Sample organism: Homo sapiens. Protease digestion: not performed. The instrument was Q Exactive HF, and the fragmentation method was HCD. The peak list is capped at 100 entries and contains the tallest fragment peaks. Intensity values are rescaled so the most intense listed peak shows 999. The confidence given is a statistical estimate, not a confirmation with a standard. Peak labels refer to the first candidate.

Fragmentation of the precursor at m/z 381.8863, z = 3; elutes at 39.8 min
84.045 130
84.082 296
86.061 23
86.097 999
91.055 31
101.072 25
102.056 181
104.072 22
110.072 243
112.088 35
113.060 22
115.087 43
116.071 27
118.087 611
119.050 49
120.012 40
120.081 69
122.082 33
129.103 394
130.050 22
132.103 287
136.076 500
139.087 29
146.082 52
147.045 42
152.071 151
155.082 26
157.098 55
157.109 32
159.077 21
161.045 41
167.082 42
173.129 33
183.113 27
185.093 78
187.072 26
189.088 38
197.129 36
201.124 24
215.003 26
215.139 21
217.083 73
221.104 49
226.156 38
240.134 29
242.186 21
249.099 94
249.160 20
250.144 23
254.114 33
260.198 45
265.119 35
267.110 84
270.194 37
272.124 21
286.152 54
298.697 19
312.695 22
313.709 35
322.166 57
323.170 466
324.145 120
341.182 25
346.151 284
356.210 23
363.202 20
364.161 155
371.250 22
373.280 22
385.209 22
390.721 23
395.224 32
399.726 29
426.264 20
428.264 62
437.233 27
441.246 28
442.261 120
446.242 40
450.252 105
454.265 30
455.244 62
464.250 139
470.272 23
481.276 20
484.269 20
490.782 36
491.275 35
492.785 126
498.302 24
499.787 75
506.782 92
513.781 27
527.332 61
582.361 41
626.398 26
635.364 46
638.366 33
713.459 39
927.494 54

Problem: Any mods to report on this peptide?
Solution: Modifications to report: none.

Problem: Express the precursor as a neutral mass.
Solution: First m/z − 1.00728, then × 3: 1142.637 Da.

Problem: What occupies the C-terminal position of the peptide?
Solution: Valine [V].

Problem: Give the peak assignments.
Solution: y(1) +V = 118.087 | b(2) +RE = 286.152 | b(4) +KL = 527.332 | b(5)++ +P = 312.695 | b(6)++ +S = 356.210 | b(7)++ +S = 399.726 | b(8) +E = 927.494 | b(8)++ = 464.250 | b(9)++ +V = 513.781 | b(7)-H2O++ = 390.721 | b(8)-H2O++ = 455.244 | PSS-H2O internal = 254.114 | PSS internal = 272.124 | LPSS internal = 385.209 | immonium E-H2O = 84.045 | immonium K-NH3 = 84.082 | immonium L/I = 86.097 | immonium E = 102.056 | immonium R-NH3 = 112.088

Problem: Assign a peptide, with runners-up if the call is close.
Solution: REKLPSSEVV
Confidence: 99%
Other contenders: -

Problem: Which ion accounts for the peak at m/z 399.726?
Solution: The ion at m/z 399.726 is b(7)++, corresponding to the first 7 residues (REKLPSS), charge 2+.

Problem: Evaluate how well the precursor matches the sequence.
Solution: theoretical_mz=381.8838; error=+6.6 ppm.

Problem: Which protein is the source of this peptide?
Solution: TRAF-interacting protein with FHA domain-containing protein A (TIFA, Q96CG3), residues 38 to 47.

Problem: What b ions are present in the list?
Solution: b2, b4, b5, b6, b7, b8 and b9.